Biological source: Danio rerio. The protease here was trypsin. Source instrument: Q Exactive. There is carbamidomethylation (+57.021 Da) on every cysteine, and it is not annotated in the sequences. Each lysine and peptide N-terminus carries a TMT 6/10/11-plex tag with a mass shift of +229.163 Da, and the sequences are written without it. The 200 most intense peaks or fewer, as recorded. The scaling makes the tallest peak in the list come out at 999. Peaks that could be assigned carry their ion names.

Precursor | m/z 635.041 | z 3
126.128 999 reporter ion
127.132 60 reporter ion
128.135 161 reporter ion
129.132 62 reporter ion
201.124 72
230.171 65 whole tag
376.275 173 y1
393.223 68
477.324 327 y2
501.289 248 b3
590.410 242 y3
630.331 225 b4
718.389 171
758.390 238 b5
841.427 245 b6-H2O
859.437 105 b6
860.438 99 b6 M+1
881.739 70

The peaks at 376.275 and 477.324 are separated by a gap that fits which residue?
A gap of 101.049 fits threonine (T), residue mass 101.048.

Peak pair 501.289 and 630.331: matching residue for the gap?
The interval measures 129.042 and matches glutamate (E), residue mass 129.043.

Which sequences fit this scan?
GVDEQTIIDILTK
Certainty: 99%
Other possibilities: none

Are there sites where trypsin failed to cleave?
Missed sites: 0.

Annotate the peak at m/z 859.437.
At m/z 859.437: b6, corresponding to the first 6 residues (GVDEQT), charge 1+.